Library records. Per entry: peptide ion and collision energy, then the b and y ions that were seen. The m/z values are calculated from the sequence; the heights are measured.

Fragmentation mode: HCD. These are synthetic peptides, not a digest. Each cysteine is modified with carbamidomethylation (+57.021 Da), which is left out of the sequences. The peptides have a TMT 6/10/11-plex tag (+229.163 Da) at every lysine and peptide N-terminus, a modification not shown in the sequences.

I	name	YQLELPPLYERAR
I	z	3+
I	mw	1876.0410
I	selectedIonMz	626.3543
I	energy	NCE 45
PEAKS
175.12 <190> (y1), 201.63 <40> (y3^2), 246.16 <120> (y2), 347.69 <20> (y5^2), 393.23 <330> (b1), 402.26 <50> (y3), 404.23 <10> (y6^2), 452.75 <180> (y7^2)
501.28 <100> (y8^2), 521.29 <1000> (b2), 531.30 <20> (y4), 634.38 <530> (b3), 694.36 <50> (y5), 763.42 <770> (b4), 807.45 <40> (y6), 876.50 <110> (b5)
904.50 <150> (y7), 1001.55 <110> (y8), 1114.64 <20> (y9)

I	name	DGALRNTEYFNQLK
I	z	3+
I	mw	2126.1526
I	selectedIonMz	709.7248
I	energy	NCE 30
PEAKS
345.20 <570> (b1), 366.23 <20> (y4^2), 371.72 <220> (b5^2), 376.28 <1000> (y1), 402.22 <40> (b2), 428.75 <130> (b6^2), 473.26 <120> (b3), 479.27 <60> (b7^2)
489.36 <540> (y2), 543.79 <490> (b8^2), 586.34 <150> (b4), 617.42 <230> (y3), 625.32 <200> (b9^2), 698.86 <240> (b10^2), 731.46 <320> (y4), 755.88 <250> (b11^2)
819.91 <330> (b12^2), 863.48 <50> (y12^2), 876.45 <130> (b13^2), 878.53 <150> (y5), 891.99 <320> (y13^2), 1041.59 <150> (y6), 1086.57 <40> (b8), 1170.64 <30> (y7)
1249.64 <20> (b9), 1385.73 <30> (y9), 1396.71 <20> (b10), 1510.75 <40> (b11)

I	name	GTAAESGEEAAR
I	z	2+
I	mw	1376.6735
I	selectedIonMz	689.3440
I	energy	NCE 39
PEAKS
175.12 <1000> (y1), 246.16 <110> (y2), 287.19 <280> (b1), 317.19 <600> (y3), 388.24 <280> (b2), 446.24 <440> (y4), 459.28 <330> (b3), 530.31 <370> (b4)
632.30 <90> (y6), 659.36 <630> (b5), 719.33 <500> (y7), 746.39 <270> (b6), 803.41 <250> (b7), 848.37 <150> (y8), 919.41 <190> (y9), 932.45 <480> (b8)
990.45 <180> (y10), 1061.49 <380> (b9), 1091.50 <140> (y11), 1132.53 <170> (b10), 1203.57 <180> (b11)

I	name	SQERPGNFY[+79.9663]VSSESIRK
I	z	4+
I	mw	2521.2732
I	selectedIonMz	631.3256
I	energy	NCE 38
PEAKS
266.69 <60> (y2^2), 317.20 <140> (b1), 323.23 <110> (y3^2), 365.71 <560> (b4^2), 366.75 <1000> (y4^2), 376.28 <660> (y1), 431.27 <130> (y5^2), 442.74 <180> (b6^2)
445.26 <190> (b2), 474.79 <180> (y6^2), 499.76 <360> (b7^2), 508.93 <40> (y10^3), 518.30 <210> (y7^2), 567.84 <280> (y8^2), 573.30 <290> (b8^2), 574.30 <360> (b3)
598.30 <230> (y13^3), 650.33 <80> (y14^3), 689.35 <280> (y9^2), 694.81 <260> (b9^2), 716.34 <110> (b16^3), 744.35 <150> (b10^2), 762.89 <220> (y10^2), 787.86 <110> (b11^2)
819.91 <80> (y11^2), 831.38 <70> (b12^2), 848.42 <160> (y12^2), 895.90 <180> (b13^2), 896.95 <260> (y13^2)